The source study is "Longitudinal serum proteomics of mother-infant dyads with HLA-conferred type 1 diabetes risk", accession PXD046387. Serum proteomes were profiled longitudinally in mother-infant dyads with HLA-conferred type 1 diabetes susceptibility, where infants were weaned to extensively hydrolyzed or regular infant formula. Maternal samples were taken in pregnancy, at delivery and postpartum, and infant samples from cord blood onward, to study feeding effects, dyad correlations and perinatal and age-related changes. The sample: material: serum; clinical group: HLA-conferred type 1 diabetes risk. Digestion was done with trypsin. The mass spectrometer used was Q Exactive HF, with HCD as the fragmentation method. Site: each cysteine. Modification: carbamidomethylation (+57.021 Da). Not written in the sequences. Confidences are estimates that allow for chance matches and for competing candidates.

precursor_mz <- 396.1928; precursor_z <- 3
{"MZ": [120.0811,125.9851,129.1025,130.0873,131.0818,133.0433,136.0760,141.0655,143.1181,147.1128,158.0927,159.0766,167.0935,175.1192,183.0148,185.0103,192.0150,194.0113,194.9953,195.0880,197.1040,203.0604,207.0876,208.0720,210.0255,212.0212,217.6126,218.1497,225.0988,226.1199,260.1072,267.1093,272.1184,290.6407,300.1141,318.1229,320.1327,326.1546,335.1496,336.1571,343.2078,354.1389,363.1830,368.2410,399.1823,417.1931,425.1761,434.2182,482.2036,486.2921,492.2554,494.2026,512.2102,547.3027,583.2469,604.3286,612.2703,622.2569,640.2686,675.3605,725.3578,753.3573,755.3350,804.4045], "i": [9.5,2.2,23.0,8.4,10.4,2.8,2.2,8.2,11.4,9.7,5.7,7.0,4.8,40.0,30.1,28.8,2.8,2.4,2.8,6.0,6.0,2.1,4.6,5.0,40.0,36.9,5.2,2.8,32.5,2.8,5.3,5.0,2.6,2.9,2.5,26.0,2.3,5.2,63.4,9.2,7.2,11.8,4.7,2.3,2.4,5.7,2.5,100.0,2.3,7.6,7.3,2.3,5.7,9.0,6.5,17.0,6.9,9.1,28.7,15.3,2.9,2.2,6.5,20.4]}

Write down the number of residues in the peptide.
11 residues.

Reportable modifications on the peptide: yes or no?
Nope.

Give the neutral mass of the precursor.
Applying (m/z − 1.00728) × 3 yields 1185.557 Da.

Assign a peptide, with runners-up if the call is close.
GTSHEAGIVCR
Confidence: 0.99

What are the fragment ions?
y3 = 434.2182; y2 = 335.1496; y1 = 175.1192; internal-SH = 225.0988; b7 = 640.2686; y2-NH3 = 318.1229; y7 = 804.4045; y5 = 604.3286; y6 = 675.3605; internal-SHE = 354.1389; a2 = 131.0818; b7-H2O = 622.2569; y4 = 547.3027; b2-H2O = 141.0655; b2 = 159.0766; a7 = 612.2703; b6 = 583.2469; internal-SH-CO = 197.1040; y3-NH3 = 417.1931; b5 = 512.2102; y1-NH3 = 158.0927; internal-VC = 260.1072; y3²⁺ = 217.6126; internal-HE = 267.1093; internal-SH-H2O = 207.0876; a8 = 725.3578; imm. C(cam) = 133.0433; internal-SHEA = 425.1761; b5-H2O = 494.2026; b8 = 753.3573

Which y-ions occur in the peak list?
y1, y2, y3, y4, y5, y6 and y7.

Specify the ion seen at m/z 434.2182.
The identity of the m/z 434.2182 peak is y3: the last 3 residues (VCR), charge 1+.